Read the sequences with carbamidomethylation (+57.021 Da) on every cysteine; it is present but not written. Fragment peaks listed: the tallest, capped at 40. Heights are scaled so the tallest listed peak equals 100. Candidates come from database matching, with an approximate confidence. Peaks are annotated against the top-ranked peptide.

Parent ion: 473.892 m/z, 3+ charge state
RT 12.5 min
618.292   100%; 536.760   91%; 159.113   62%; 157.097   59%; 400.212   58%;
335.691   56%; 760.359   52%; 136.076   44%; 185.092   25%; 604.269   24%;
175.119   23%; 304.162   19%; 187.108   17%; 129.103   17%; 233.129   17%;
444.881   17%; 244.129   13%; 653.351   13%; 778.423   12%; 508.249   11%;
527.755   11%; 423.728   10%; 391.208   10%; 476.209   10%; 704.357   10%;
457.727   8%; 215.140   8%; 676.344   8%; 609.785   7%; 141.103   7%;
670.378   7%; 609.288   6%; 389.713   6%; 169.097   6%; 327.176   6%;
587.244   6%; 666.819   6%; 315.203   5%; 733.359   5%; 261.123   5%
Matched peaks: 175.119 y1, 670.378 y6, 335.691 y6(2+), 400.212 y7(2+), 457.727 y8(2+), 508.249 y9(2+), 536.760 y10(2+), 618.292 y11(2+), 666.819 y12(2+), 444.881 y12(3+), 185.092 b2, 653.351 y6-NH3, 327.176 y6-NH3(2+), 391.208 y7-H2O(2+), 527.755 y10-H2O(2+), 609.288 y11-H2O(2+), 609.785 y11-NH3(2+), 157.097 a2, 233.129 PY-CO internal, 261.123 PY internal, 136.076 imm Y
Peptide candidates:
1. SPYGTDEPGGQRR - 99%
Theoretical neutral mass: 1418.6539 Da
Bond coverage: 8 of 12
From protein: FHA domain-containing protein (FRAAL6520, Q0RBP1)
Position in protein: 37-49
Likely co-fragmented peptide: SVGVQGDER (2+, m/z 473.73): 187.108 b2, 244.129 b3, 304.162 y2, 476.209 y4, 604.269 y5, 760.359 y7

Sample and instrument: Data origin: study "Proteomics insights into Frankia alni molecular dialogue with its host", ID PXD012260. The sample derives from Frankia alni ACN14a. Sample conditions: strain: ACN14a. enzyme=trypsin. The experiment used Q Exactive as its mass spectrometer.